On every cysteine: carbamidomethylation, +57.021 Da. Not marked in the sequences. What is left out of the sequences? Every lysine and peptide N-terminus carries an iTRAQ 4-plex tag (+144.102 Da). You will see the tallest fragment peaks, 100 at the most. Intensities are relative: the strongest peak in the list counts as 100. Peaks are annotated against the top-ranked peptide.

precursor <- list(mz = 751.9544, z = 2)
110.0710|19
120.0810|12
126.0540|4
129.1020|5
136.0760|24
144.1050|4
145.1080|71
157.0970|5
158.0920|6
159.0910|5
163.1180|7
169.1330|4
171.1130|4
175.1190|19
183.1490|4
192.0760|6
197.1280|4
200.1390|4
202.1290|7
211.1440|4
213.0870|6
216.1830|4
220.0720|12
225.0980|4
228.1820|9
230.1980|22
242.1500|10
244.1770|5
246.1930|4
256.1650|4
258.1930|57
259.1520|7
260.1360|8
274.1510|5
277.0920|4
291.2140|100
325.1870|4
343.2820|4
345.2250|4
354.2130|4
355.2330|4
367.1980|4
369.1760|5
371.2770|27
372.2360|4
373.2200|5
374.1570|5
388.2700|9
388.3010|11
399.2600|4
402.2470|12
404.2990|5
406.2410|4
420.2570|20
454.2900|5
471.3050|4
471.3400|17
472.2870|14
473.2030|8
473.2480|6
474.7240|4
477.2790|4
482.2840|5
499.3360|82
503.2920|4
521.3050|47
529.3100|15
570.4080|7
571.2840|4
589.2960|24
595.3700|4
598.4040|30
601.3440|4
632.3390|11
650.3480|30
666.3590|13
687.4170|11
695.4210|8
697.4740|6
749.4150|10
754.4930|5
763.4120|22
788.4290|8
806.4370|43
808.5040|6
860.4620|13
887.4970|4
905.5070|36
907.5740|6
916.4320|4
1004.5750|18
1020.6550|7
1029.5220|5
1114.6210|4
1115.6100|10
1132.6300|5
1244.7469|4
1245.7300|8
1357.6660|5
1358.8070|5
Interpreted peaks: y1+ +K (291.2140); y2+ +E (420.2570); y3+ +T (521.3050); y4+ +E (650.3480); y5+ +V (749.4150); y6+ +G (806.4370); y7+ +V (905.5070); y8+ +V (1004.5750); y9+ +Q (1132.6300); b1+ +L (258.1930); b2+ +I (371.2770); b3+ +Q (499.3360); b4+ +V (598.4040); b5+ +V (697.4740); b6+ +G (754.4930); y2-H2O+ (402.2470); y3-H2O+ (503.2920); y4-H2O+ (632.3390); y6-H2O+ (788.4290); y7-H2O+ (887.4970); y9-H2O+ (1114.6210); y9-NH3+ (1115.6100); a1+ (230.1980); a2+ (343.2820); a3+ (471.3400); a4+ (570.4080); internal VG-CO (129.1020); internal VG (157.0970); internal IQ (242.1500); internal VVG (256.1650); internal VVGV (355.2330); intact tag (145.1080)
Best match: LIQVVGVETEK [very strong]
PTMs: only the fixed ones
Molecular formula: C62[13C]6H119N15[15N]2O20
Calculated mass: 1501.8959 Da
Precursor mass error: -1.1 ppm
Matched intensity: 60%
Bonds covered: 10 of 10
Species: Mus musculus

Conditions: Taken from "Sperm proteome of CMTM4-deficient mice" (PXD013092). Sample species: Mus musculus. The sample: material: sperm; itraq mix: Cmtm4 knockout and wild type. Digestion protease: trypsin. Spectra were acquired on Q Exactive.